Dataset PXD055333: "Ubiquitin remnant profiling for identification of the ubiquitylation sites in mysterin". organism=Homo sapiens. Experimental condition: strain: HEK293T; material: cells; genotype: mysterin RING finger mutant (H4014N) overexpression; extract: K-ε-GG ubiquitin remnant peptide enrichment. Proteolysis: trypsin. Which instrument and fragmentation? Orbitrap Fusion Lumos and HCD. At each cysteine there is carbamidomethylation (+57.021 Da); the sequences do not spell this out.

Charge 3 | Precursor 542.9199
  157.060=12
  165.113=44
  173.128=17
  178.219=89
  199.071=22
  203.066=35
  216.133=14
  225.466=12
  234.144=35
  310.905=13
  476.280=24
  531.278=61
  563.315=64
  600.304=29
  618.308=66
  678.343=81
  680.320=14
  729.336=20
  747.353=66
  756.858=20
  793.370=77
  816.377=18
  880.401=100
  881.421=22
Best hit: KSLSDSESDDSK[GG]SK, 99%
Modified residues: a diglycine remnant of ubiquitin on K12
Molecular formula: C63H107N19O31
Theoretical neutral mass: 1625.7380 Da
Mass error: -0.1 ppm
Bond coverage: 10 of 13
From protein: Chromobox protein homolog 3 (CBX3, Q13185)
Location: 92-105
Protein's organism: Homo sapiens
Precursor neutral mass: 1625.738 Da
Stretches of unproven order: K1-S2, S4-D5, S13-K14
What each peak is:
234.144  y2
476.280  y3
563.315  y4
678.343  y5
793.370  y6
880.401  y7
216.133  b2
165.113  b3²⁺
531.278  b5
618.308  b6
747.353  b7
600.304  b6-H2O
729.336  b7-H2O
816.377  b8-H2O
203.066  int SD